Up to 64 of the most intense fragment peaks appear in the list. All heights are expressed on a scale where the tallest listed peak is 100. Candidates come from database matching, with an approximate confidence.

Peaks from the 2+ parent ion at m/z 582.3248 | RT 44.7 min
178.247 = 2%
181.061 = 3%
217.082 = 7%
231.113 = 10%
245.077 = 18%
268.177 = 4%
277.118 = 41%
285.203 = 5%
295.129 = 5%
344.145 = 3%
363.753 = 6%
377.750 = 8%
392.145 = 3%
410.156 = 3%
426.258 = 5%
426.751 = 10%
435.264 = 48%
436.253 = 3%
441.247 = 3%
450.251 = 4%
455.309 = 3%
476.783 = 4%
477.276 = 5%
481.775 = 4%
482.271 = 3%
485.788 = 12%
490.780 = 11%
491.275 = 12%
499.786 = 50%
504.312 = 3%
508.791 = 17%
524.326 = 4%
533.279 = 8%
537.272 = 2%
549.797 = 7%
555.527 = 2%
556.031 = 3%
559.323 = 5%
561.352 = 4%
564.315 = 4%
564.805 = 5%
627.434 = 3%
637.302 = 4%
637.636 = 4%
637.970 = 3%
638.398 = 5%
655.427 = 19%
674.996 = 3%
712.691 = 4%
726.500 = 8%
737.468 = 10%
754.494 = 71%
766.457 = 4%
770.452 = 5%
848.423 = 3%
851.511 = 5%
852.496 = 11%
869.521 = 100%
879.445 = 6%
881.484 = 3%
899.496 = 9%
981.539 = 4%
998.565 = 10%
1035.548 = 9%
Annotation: int DE-CO (217.082), int DE (245.077), b2-NH3 (268.177), y2-H2O (277.118), b2 (285.203), y2 (295.129), int VDE (344.145), b7++ (377.750), y3-H2O (392.145), y3 (410.156), b8-H2O++ (426.258), b8-NH3++ (426.751), b8++ (435.264), b4 (455.309), b9-H2O++ (490.780), b9-NH3++ (491.275), b9++ (499.786), b5-H2O (524.326), a6 (627.434), b6-NH3 (638.398), b6 (655.427), a7 (726.500), b7-NH3 (737.468), b7 (754.494), b8-H2O (851.511), b8-NH3 (852.496), b8 (869.521), y8 (879.445), b9-NH3 (981.539), b9 (998.565), y9 (1035.548)
Interpretation: KRLGSLVDEF (confidence 99%)
Formula: C52H86N14O16
Calculated monoisotopic mass: 1162.6346 Da
Precursor error: +0.4 ppm
Backbone bonds with an ion: 7 of 9
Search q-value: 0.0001
Neutral mass: 1162.635 Da

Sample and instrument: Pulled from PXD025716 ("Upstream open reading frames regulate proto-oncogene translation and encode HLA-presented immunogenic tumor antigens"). organism=Homo sapiens. Recorded for this sample: material: CD34-enriched hematopoietic progenitor cells from mobilized blood; clinical group: benign (no hematological malignancy); extract: HLA class I peptides (W6/32 immunoaffinity); method: nano-LC-MS/MS, Orbitrap Fusion Lumos, CID, positive. Enzyme field: none; sample not digested. Frag. method: CID.